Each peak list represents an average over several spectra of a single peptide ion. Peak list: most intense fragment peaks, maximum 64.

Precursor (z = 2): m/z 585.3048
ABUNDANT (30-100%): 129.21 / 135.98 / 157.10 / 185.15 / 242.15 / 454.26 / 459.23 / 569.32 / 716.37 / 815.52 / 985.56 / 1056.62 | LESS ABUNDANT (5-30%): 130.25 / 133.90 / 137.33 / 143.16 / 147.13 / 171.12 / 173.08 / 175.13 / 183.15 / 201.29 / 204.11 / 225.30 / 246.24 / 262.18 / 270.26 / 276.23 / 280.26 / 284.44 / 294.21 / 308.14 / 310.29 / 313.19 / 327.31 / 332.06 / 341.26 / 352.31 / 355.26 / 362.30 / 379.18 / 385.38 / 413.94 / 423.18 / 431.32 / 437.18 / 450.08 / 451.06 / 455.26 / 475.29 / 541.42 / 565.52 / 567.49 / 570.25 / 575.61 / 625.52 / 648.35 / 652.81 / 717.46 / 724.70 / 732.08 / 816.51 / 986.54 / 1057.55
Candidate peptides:
#1 IAGLVFDC(cam)FK (99%)
Elemental formula: C55H84N12O14S; Calculated monoisotopic mass: 1168.5951 Da; Bonds covered: 9 of 9
Assignments: 129.21 is y1-H2O+, 147.13 is y1+, 157.10 is a2+, 185.15 is b2+, 242.15 is b3+, 276.23 is y2-H2O+, 294.21 is y2+, 327.31 is a4+, 355.26 is b4+, 437.18 is y3-NH3+, 454.26 is y3+, 455.26 is y3+ isotope, 569.32 is y4+, 570.25 is y4+ isotope, 716.37 is y5+, 717.46 is y5+ isotope, 815.52 is y6+, 816.51 is y6+ isotope, 985.56 is y8+, 986.54 is y8+ isotope, 1056.62 is y9+, 1057.55 is y9+ isotope

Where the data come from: Taxonomy: Zea mays. Fragmentation technique: HCD. Fragment m/z values are accurate only to about 0.5.